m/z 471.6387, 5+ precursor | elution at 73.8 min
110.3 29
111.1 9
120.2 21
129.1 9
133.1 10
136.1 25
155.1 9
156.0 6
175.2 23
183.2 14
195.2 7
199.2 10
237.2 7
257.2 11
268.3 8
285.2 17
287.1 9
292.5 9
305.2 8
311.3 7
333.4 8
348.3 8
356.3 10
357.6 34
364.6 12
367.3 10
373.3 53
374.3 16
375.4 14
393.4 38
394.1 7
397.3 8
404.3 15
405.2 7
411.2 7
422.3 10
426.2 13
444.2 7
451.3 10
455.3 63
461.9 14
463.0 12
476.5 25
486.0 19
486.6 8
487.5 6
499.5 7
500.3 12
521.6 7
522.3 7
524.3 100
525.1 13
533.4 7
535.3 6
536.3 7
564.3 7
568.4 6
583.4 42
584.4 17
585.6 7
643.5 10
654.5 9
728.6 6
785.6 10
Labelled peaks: y1 +R at 175.2 | y3 +PT at 373.3 | y5 +PL at 583.4 | y6 +A at 654.5 | y7²⁺ +M at 393.4 | b2 +HF at 285.2 | b3 +H at 422.3 | b4 +L at 535.3 | b4²⁺ at 268.3 | b14³⁺ at 524.3 | y3-NH3 at 356.3 | b3-H2O at 404.3 | a2 at 257.2 | b14²⁺ or y7 at 785.6 | imm. F at 120.2 | y3 isotope at 374.3 | y5 isotope at 584.4
Peptide: HFHLIGSIHMGSHDMAPLPTR [confident]
Mods: none
Molecular formula: C104H160N32O27S2
Calculated monoisotopic mass: 2353.1572 Da
Mass error: -0.0 ppm
Bond coverage: 8 of 20
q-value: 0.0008
Measured neutral mass: 2353.157 Da

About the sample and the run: Protease: trypsin. Note that the data were acquired on Orbitrap Fusion with HCD fragmentation. Fragment m/z values are accurate only to about 0.5.